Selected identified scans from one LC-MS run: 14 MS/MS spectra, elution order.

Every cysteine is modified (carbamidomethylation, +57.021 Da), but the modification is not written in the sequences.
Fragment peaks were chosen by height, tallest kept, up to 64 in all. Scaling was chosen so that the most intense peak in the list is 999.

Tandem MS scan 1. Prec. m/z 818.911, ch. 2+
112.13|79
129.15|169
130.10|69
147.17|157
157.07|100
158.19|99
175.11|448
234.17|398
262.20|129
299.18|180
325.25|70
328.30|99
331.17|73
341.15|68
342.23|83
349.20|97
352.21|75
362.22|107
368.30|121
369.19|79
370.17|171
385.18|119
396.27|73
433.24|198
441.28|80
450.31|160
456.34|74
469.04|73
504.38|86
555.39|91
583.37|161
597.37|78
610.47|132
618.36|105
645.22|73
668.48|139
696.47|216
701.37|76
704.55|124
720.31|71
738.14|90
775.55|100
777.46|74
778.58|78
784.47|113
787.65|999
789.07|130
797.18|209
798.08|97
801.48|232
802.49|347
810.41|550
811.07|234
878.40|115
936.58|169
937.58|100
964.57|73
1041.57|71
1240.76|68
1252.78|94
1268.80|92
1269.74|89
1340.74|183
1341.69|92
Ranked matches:
* RAGTPFAPGANPMHGR (0.90)
From protein: PFL-like enzyme TdcE (tdcE, P42632); Species: Escherichia coli
Peak assignments: y1 (175.11), y14-H2O++ (696.47), a1 (129.15), y9 (936.58), b4-H2O (368.30), y9 M+1 (937.58), y1-H2O (157.07), b13 (1268.80), b13 M+1 (1269.74), y10++ (504.38), y5 (597.37), b7 (701.37), y3-NH3 (352.21), y9++ (469.04), a13 (1240.76)

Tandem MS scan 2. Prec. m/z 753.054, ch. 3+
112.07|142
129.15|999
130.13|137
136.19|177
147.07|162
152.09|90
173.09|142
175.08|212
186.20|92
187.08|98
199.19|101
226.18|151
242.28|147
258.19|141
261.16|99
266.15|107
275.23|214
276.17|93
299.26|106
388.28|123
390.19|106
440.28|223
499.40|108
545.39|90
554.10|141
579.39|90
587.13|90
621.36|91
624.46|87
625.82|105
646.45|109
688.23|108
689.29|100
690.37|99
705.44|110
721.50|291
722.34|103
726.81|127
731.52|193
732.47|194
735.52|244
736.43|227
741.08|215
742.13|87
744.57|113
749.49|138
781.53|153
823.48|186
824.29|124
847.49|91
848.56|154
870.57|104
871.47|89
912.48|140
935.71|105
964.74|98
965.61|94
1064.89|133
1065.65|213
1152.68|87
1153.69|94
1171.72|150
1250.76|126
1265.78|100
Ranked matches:
* KSIGLIHQDNSTDAMEEIKK (0.99)
From protein: ATP-dependent Clp protease ATP-binding subunit ClpA (clpA, P0ABI1); Species: Escherichia coli
Peak assignments: y1-H2O (129.15), b14++ (741.08), y2 (275.23), b7-H2O (731.52), y14++ (823.48), y1 (147.07), y7 (848.56), y2-NH3 (258.19), b10++ (554.10), b7 (749.49), y3 (388.28), b13++ (705.44), y5 (646.45), b5 (499.40), b17++ (935.71), b2-NH3 (199.19), y11 (1265.78), y15+++ (587.13)

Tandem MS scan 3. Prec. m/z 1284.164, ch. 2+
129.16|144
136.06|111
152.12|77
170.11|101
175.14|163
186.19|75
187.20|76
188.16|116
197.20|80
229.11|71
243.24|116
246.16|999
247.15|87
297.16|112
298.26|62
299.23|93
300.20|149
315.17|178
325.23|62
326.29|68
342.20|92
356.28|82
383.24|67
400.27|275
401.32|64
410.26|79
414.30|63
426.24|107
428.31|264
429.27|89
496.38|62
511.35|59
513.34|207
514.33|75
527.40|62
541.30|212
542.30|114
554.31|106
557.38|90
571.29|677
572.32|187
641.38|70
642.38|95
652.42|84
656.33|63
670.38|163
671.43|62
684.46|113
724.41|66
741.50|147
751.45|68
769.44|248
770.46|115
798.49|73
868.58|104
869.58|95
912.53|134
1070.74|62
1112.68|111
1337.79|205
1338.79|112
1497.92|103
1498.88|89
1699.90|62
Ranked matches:
* KGEILEVVSDCPQSINNIPLDAR (0.99)
From protein: Putative sulfur carrier protein YedF (yedF, P0AA33); Species: Escherichia coli
Peak assignments: y2 (246.16), y5 (571.29), a4 (400.27), b4 (428.31), b7 (769.44), b5 (541.30), a5 (513.34), y12 (1337.79), y5 M+1 (572.32), b3 (315.17), b6 (670.38), y1 (175.14), a7 (741.50), y8 (912.53), b7 M+1 (770.46), y6 (684.46), b3-H2O (297.16), y12 M+1 (1338.79), y10 (1112.68), y5-NH3 (554.31), b8 (868.58), y13 (1497.92), a6 (642.38), y13 M+1 (1498.88), b4 M+1 (429.27), b6-H2O (652.42), b4-H2O (410.26), b2 (186.19), y7 (798.49), y2-NH3 (229.11), b7-H2O (751.45), y15 (1699.90), b6 M+1 (671.43)

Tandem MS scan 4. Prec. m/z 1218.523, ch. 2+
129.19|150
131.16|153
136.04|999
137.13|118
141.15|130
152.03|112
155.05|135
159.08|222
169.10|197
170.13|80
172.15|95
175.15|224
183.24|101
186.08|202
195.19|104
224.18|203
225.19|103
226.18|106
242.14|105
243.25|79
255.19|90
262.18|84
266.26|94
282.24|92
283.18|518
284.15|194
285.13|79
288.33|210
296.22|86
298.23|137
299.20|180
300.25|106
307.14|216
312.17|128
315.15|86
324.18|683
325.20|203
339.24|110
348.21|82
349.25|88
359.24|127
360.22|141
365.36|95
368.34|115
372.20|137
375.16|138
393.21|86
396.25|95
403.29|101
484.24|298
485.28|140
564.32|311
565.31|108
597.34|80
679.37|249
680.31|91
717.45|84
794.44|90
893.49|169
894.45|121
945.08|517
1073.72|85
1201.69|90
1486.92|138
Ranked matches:
* WHCLEENEAMQDVDDFELR (0.90)
From protein: Dipeptidyl carboxypeptidase (dcp, P24171); Species: Escherichia coli
Peak assignments: b2 (324.18), y4 (564.32), b3 (484.24), y5 (679.37), y1 (175.15), y2 (288.33), y7 (893.49), y7 M+1 (894.45), y4 M+1 (565.31), y5 M+1 (680.31), y6 (794.44), a2 (296.22), b4 (597.34)

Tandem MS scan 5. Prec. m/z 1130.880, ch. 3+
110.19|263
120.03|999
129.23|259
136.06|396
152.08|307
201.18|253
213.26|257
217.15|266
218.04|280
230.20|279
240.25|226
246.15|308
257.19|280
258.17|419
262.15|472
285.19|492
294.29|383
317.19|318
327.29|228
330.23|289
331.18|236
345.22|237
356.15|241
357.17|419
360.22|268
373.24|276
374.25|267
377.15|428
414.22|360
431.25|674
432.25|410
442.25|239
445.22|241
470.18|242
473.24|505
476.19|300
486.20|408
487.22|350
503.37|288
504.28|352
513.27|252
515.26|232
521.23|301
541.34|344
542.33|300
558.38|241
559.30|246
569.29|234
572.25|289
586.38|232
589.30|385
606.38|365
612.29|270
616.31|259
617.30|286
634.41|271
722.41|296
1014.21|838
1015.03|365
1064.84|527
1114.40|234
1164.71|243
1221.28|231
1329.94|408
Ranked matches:
* FNDSGIVGCLTVTPYYNRPSQEGLYQHFK (0.90)
From protein: 4-hydroxy-tetrahydrodipicolinate synthase (dapA, P63944); Species: Escherichia coli
Peak assignments: imm(F) (120.03), y16++ (1014.21), y3 (431.25), y17++ (1064.84), b2 (262.15), b3 (377.15), y22++ (1329.94), imm(Y) (136.06), y2 (294.29), y4-H2O (541.34), b5 (521.23), y5 (722.41), b6-NH3 (617.30), b6 (634.41), b3-NH3 (360.22), imm(H) (110.19), b6-H2O (616.31), y1-H2O (129.23), y4 (559.30), y19++ or b11 (1164.71), y18++ (1114.40), y20++ (1221.28)

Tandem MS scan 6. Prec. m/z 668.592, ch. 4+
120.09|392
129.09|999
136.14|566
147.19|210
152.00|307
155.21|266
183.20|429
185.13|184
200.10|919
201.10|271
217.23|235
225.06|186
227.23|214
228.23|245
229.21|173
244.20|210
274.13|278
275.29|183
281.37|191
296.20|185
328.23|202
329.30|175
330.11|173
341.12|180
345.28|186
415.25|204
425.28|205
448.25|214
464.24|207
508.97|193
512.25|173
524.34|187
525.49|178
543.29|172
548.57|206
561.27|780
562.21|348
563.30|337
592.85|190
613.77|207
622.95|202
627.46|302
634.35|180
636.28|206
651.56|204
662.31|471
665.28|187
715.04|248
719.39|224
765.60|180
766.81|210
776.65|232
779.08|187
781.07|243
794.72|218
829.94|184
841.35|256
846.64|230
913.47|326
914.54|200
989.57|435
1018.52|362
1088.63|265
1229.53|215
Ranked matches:
* NIDNEHMYLDPIKVTLLTPGMEK (0.99)
From protein: Inducible lysine decarboxylase (cadA, P0A9H4); Species: Escherichia coli
Peak assignments: y1-H2O (129.09), a2 (200.10), y5 (561.27), imm(Y) (136.14), y6 (662.31), y9 (989.57), y5 M+1 (562.21), y10 (1088.63), b2 (228.23), b12-H2O++ (719.39), y1 (147.19), y4 (464.24), y5++ (281.37), y5-H2O (543.29)

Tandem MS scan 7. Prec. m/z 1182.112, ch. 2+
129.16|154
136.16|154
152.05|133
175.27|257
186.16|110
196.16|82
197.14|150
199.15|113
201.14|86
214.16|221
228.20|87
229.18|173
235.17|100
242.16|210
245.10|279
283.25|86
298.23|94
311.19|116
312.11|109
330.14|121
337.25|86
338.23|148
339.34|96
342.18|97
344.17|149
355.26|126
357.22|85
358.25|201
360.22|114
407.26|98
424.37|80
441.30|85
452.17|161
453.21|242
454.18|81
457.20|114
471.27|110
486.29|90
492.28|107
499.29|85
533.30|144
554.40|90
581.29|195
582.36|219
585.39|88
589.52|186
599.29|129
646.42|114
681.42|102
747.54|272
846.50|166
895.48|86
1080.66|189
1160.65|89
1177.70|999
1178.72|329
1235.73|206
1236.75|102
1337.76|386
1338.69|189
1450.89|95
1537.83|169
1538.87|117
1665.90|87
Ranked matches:
* QLLDEVQSICPPHVTIMQVR (0.99)
From protein: UTP--glucose-1-phosphate uridylyltransferase (galU, P0AEP5); Species: Escherichia coli
Peak assignments: y10 (1177.70), y11 (1337.76), y10 M+1 (1178.72), y6 (747.54), y1 (175.27), b4-NH3 (453.21), a2 (214.16), b5-NH3 (582.36), b2 (242.16), b5-H2O (581.29), y9 (1080.66), y11 M+1 (1338.69), y10++ (589.52), y13 (1537.83), y7 (846.50), b3-NH3 (338.23), y4 (533.30), b5 (599.29), b3 (355.26), y13 M+1 (1538.87), y5 (646.42), b6-NH3 (681.42), y12 (1450.89), y10-NH3 (1160.65), y14 (1665.90), b8-H2O (895.48), b3-H2O (337.25), b4-NH3 M+1 (454.18)

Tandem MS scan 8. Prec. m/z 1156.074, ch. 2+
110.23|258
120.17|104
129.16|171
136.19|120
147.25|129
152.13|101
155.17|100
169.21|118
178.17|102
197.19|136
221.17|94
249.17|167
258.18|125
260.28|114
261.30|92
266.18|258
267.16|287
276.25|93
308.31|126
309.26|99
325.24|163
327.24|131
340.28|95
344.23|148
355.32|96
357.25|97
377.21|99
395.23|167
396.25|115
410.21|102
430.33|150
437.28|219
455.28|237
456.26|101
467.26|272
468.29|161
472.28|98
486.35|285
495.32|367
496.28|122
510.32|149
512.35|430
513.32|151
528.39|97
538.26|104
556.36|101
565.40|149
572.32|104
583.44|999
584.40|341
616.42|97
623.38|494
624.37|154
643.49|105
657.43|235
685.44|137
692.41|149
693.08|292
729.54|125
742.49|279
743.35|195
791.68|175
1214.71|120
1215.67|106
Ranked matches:
* LDEHQPVFMPVGAFCPPLEK (0.90)
From protein: Uncharacterized protein YbiB (ybiB, P30177); Species: Escherichia coli
Peak assignments: y5 (583.44), b5 (623.38), b4 (495.32), y5 M+1 (584.40), y4 (486.35), a4 (467.26), imm(H) (110.23), y1-H2O (129.16), b5 M+1 (624.37), y5-H2O (565.40), a6 (692.41), y1 (147.25), y2-H2O (258.18), b4 M+1 (496.28), y11 (1214.71), y11 M+1 (1215.67), imm(F) (120.17), b3-H2O (340.28), y2 (276.25)

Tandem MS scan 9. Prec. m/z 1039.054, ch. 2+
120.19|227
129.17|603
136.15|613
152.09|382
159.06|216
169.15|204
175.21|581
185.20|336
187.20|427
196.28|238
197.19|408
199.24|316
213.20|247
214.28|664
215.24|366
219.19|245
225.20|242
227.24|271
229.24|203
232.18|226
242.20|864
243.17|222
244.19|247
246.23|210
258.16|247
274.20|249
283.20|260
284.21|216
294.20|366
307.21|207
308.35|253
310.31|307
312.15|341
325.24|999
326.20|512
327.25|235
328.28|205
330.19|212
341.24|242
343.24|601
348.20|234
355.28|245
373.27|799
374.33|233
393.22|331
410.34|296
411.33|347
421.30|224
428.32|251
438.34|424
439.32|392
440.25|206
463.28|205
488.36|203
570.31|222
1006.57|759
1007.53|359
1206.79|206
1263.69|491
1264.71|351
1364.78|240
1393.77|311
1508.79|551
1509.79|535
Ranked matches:
* QLTILGSTGSIGCSTLDVVR (0.99)
From protein: 1-deoxy-D-xylulose 5-phosphate reductoisomerase (dxr, Q8X8Y1); Species: Escherichia coli
Peak assignments: b3-H2O (325.24), b2 (242.20), y3 (373.27), y9 (1006.57), a2 (214.28), b3 (343.24), y1 (175.21), y15 (1508.79), y15 M+1 (1509.79), y12 (1263.69), b4-H2O (438.34), y9 M+1 (1007.53), y12 M+1 (1264.71), a4 (428.32), y2 (274.20), y3-H2O (355.28), b2-NH3 (225.20), y13 (1364.78), y3 M+1 (374.33), y11 (1206.79), y4 (488.36)

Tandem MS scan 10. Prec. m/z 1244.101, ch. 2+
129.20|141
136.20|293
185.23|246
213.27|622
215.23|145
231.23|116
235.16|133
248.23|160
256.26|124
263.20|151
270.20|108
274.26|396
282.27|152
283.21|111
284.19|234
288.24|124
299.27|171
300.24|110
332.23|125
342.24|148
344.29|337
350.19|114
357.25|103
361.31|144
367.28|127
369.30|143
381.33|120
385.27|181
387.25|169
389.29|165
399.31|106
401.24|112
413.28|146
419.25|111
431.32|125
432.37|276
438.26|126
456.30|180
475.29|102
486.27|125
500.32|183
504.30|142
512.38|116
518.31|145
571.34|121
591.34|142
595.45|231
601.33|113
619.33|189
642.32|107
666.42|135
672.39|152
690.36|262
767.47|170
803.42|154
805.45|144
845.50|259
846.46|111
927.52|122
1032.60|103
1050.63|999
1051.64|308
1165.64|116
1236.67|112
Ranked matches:
* IVMMSSVTGDMVADPGETAYALTK (0.99)
From protein: Oxidoreductase UcpA (ucpA, Q8XBJ4); Species: Escherichia coli
Peak assignments: y10 (1050.63), b2 (213.27), b3 (344.29), y10 M+1 (1051.64), imm(Y) (136.20), y4 (432.37), a2 (185.23), y5 (595.45), y7 (767.47), y2 (248.23), y3 (361.31), y1-H2O (129.20), y6 (666.42), y2-NH3 (231.23), y11 (1165.64), y12 (1236.67), y10-H2O (1032.60), b4 (475.29)

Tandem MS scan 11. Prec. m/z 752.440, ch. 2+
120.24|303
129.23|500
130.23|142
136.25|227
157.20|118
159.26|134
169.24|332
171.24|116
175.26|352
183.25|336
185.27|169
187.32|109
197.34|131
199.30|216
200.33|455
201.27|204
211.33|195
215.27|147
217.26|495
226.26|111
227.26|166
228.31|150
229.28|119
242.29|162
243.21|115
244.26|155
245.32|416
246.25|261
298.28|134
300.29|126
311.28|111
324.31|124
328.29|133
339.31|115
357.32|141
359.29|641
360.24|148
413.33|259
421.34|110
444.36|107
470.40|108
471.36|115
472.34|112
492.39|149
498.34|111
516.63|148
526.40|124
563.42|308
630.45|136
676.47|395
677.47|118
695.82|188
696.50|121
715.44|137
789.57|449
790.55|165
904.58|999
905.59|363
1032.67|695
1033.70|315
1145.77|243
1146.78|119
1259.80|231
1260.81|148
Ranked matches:
* IMNLKDIIAAFVR (0.99)
From protein: DNA gyrase subunit A (gyrA, P0AES4); Species: Escherichia coli
Peak assignments: y8 (904.58), y9 (1032.67), b3 (359.29), a2 (217.26), y7 (789.57), b2 (245.32), y6 (676.47), y8 M+1 (905.59), y1 (175.26), y9 M+1 (1033.70), y5 (563.42), imm(F) (120.24), y10 (1145.77), y11 (1259.80), b2-H2O (227.26), y7 M+1 (790.55), y4 (492.39), b3 M+1 (360.24), y11 M+1 (1260.81), b6 (715.44), y11++ (630.45), y10 M+1 (1146.78), y6 M+1 (677.47), y1-H2O (157.20), b8++ (471.36), b4 (472.34), y3 (421.34), a4 (444.36)

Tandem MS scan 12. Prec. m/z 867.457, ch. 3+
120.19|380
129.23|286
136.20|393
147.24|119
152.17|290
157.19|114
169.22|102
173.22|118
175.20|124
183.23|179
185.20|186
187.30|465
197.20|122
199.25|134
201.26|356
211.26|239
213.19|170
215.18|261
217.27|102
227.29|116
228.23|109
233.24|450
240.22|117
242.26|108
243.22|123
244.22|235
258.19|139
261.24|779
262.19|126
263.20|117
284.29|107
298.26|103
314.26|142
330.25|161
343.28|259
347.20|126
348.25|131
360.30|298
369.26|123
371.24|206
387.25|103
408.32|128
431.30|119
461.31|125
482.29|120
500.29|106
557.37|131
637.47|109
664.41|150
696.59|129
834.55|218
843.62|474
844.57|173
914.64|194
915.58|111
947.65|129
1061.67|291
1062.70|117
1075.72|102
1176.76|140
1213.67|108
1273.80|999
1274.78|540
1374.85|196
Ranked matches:
* DVQLEQELLEEAQKLGLGAQFGGK (0.90)
From protein: Fumarate hydratase class I, anaerobic (fumB, P14407); Species: Escherichia coli
Peak assignments: y3 (261.24), a2 (187.30), imm(F) (120.19), y1-H2O (129.23), b2 (215.18), b3 (343.28), y3-NH3 (244.22), y9 (834.55), y7 (664.41), a5 (557.37), y10 (947.65), y4 (408.32), y3-H2O (243.22), b2-H2O (197.20), y1 (147.24), y11 (1075.72)

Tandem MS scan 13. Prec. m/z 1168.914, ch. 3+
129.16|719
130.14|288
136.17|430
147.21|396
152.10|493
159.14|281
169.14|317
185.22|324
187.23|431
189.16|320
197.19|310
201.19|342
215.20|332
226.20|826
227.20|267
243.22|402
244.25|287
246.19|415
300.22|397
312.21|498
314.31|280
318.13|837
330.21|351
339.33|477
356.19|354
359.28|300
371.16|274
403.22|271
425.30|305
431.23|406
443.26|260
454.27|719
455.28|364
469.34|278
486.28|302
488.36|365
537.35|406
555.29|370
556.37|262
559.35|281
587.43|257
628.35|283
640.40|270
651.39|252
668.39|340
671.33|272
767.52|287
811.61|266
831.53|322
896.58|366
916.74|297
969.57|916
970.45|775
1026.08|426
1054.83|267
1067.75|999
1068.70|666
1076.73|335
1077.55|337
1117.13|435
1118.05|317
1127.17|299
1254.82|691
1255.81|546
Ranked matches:
* MGELMAESHASMRDDFEITVPQIDTLVEIVK (0.90)
From protein: Galactokinase (galK, P0A6T4); Species: Escherichia coli
Peak assignments: b17++ (969.57), b3 (318.13), y1-H2O (129.16), y11 (1254.82), y11 M+1 (1255.81), b18++ (1026.08), y2 (246.19), b4 (431.23), y1 (147.21), y4 (488.36), b19++ (1076.73), b15++ (831.53), b2 (189.16), y3 (359.28), y8 (916.74), y11++ (628.35), a4 (403.22), y5 (587.43)

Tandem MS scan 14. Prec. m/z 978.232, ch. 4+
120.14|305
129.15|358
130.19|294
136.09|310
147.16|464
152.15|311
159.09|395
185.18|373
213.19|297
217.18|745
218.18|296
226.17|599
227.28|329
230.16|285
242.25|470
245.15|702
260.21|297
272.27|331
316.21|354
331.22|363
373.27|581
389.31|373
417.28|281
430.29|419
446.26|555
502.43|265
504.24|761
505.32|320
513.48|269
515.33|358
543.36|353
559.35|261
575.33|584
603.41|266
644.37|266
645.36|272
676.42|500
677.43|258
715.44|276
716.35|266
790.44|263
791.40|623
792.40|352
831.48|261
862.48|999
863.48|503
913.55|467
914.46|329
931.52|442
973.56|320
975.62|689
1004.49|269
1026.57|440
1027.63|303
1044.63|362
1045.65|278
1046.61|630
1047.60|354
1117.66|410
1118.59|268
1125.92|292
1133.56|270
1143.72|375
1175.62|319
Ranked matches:
* VLCGITADTIMLQPFPQYDASQVDEAALADTEWLK (0.99)
From protein: Valine--tRNA ligase (valS, Q8XCB3); Species: Escherichia coli
Peak assignments: y7 (862.48), y8 (975.62), y9 (1046.61), y6 (791.40), y4 (575.33), b3 (373.27), y3 (446.26), y7 M+1 (863.48), y5 (676.42), y2-H2O (242.25), y1 (147.16), b9 or y17++ (931.52), b10-H2O (1026.57), b4 (430.29), y10 (1117.66), imm(W) (159.09), a2 (185.18), b10 (1044.63), y1-H2O (129.15), y9 M+1 (1047.60), b5 (543.36), y6 M+1 (792.40), b11 (1175.62), imm(Y) (136.09), imm(F) (120.14), b10-H2O M+1 (1027.63), b2 (213.19), y2 (260.21), y20++ (1125.92), b10 M+1 (1045.65), b7 (715.44), y10 M+1 (1118.59), b6 (644.37), y10++ (559.35), y5 M+1 (677.43)

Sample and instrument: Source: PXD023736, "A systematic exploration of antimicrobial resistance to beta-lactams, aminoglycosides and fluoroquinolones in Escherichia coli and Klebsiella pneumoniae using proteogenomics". Species sampled: Escherichia coli. Clinical Escherichia coli and Klebsiella pneumoniae isolates were profiled by whole genome sequencing, broth microdilution susceptibility testing and shotgun proteomics to see which antimicrobial resistance proteins can be detected by LC-MS/MS and explain resistance to beta-lactams, aminoglycosides and fluoroquinolones. Protein abundances, including porins, were compared between resistant and susceptible isolates. Sample conditions: material: cell pellet; medium: Mueller-Hinton II broth; time: overnight culture. Digestion protease: trypsin. Instrument: Orbitrap Fusion Lumos (fragmentation by HCD). Fragment tolerance: 0.5 m/z.